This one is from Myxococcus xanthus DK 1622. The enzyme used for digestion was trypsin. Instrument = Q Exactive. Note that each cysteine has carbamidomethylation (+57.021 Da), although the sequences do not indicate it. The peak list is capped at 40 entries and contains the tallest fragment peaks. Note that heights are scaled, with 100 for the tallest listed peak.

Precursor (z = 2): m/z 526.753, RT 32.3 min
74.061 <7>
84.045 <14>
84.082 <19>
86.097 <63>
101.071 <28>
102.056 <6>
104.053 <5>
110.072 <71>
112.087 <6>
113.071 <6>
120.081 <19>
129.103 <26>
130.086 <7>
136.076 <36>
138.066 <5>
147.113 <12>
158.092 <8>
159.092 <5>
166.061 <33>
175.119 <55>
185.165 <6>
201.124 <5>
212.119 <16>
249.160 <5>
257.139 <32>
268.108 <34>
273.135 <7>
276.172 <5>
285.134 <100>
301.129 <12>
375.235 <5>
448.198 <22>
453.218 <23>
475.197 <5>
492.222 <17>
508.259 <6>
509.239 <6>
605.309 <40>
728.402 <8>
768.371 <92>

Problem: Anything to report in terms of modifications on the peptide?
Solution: The answer is no.

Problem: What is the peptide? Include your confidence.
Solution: FHYIAMDR (prob. 99%)

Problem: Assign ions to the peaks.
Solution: 175.119 (y1 +R), 492.222 (y4 +AMD), 605.309 (y5 +I), 768.371 (y6 +Y), 453.218 (y7(2+) +H), 285.134 (b2 +FH), 448.198 (b3 +Y), 158.092 (y1-17), 475.197 (y4-17), 257.139 (a2), 273.135 (HY-28 internal), 301.129 (HY internal), 86.097 (imm L/I), 104.053 (imm M), 110.072 (imm H), 112.087 (imm R-17), 120.081 (imm F), 136.076 (imm Y)

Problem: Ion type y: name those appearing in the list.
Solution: y1, y4, y5, y6 and y7.